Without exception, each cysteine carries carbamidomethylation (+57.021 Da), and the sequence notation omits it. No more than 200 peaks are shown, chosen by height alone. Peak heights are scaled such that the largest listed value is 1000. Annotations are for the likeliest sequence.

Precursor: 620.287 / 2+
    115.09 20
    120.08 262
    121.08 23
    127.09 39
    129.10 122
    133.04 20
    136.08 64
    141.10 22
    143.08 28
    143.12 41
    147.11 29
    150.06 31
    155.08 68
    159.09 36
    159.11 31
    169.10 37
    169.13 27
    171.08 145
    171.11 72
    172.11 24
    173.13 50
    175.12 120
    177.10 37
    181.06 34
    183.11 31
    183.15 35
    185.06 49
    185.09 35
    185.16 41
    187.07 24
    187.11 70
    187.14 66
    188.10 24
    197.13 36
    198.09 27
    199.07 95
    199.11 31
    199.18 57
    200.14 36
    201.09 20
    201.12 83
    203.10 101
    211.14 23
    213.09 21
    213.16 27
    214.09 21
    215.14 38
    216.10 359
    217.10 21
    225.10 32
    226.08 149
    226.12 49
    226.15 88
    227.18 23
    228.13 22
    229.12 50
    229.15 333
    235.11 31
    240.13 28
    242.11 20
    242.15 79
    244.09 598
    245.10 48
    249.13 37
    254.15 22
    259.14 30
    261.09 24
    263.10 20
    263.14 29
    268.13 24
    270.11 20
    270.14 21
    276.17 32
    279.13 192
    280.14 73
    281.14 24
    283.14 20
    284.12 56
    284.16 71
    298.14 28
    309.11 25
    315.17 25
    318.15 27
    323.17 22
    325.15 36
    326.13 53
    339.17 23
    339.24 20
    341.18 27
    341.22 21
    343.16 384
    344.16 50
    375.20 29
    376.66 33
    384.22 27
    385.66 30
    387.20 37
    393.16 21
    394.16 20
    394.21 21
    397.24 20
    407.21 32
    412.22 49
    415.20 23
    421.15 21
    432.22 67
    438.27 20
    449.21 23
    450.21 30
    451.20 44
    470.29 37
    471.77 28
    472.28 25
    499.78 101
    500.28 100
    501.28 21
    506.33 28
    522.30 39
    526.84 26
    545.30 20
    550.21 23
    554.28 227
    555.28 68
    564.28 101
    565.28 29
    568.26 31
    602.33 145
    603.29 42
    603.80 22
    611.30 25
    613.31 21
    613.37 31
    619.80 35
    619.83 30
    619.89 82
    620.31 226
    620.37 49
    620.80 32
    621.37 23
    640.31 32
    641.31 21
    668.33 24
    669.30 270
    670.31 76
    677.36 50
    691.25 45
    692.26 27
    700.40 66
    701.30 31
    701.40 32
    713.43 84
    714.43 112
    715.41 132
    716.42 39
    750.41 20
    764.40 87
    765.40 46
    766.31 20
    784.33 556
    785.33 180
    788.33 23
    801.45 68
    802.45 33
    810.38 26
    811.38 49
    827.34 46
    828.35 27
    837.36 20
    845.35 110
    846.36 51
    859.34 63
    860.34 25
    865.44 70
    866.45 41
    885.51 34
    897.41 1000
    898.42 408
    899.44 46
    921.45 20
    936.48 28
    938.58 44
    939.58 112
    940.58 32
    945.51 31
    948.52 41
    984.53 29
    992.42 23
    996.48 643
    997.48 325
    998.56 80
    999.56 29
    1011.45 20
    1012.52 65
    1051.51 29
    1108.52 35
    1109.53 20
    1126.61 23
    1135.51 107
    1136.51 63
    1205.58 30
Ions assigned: 175.12 -> y1 +R; 276.17 -> y2 +T; 407.21 -> y3 +M; 554.28 -> y4 +F; 669.30 -> y5 +D; 784.33 -> y6 +D; 897.41 -> y7 +I; 449.21 -> y7(2+); 996.48 -> y8 +V; 244.09 -> b2 +NE; 343.16 -> b3 +V; 259.14 -> y2-17; 766.31 -> y6-18; 226.08 -> b2-18; 325.15 -> b3-18; 326.13 -> b3-17; 216.10 -> a2; 315.17 -> a3; 185.16 -> internal VI-28; 201.12 -> internal EV-28; 213.16 -> internal VI; 229.12 -> internal EV; 235.11 -> internal DF-28; 263.10 -> internal DF; 120.08 -> imm(F); 121.08 -> imm(F) iso1; 217.10 -> a2 iso1; 245.10 -> b2 iso1; 344.16 -> b3 iso1; 555.28 -> y4 iso1; 670.31 -> y5 iso1; 785.33 -> y6 iso1; 898.42 -> y7 iso1; 997.48 -> y8 iso1
Candidate peptides:
1. NEVIDDFMTR [almost certain, 99%]
Modifications: none | Theoretical neutral mass: 1238.5601 Da | Explained intensity: 45% | Bond coverage: 8 of 9 | Protein match: Sterol 26-hydroxylase, mitochondrial (CYP27A1, Q02318) | Neutral mass: 1238.559 Da | Peptide ends: one end was not made by the enzyme | Residues the ladder does not order: N1-E2

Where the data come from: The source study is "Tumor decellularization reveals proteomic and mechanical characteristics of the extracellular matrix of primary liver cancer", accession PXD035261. The sample derives from Homo sapiens. Protease used: trypsin. The fragmentation method was HCD, and the measurements were made on Orbitrap Fusion Lumos.